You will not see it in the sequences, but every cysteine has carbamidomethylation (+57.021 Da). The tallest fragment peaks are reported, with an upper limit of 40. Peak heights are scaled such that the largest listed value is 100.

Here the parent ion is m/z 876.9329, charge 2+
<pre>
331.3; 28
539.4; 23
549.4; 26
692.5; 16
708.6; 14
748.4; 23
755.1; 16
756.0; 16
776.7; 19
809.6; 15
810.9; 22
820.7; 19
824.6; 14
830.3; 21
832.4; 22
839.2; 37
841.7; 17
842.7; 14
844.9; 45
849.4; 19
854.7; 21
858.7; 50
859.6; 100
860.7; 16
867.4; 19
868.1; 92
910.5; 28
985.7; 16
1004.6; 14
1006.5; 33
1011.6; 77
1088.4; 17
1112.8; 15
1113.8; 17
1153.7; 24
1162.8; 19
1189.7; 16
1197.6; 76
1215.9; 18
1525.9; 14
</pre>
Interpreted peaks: 708.6 (y5), 910.5 (y7 +SD), 1011.6 (y8 +T), 1197.6 (y9 +W), 1525.9 (y12 +TNL), 539.4 (b5-NH3), 868.1 (precursor-H2O 2+)
Best hit: QVTNLWTSDELQYR
ID confidence: probable, 90%
Chemical formula: C77H117N21O26
Backbone bonds with an ion: 5 of 13
Protein match: Uncharacterized protein (NWMN_0039, A0A0H3K673)
Species: Staphylococcus aureus
Observed mass: 1751.851 Da
Order not shown by the fragments: Q1-V2, T3-L5, S8-D9, E10-R14

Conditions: The sample comes from Staphylococcus aureus subsp. aureus str. Newman. Conditions of this sample: strain: Newman; material: cells; medium: chemically defined medium without methionine; treatment: methionine addition after methionine deprivation; dose: 10 mM methionine; time: 240 min after methionine addition; method: Orbitrap Elite, label-free. Digestion was done with trypsin. The method of fragmentation was CID. Fragment m/z values are accurate only to about 0.5.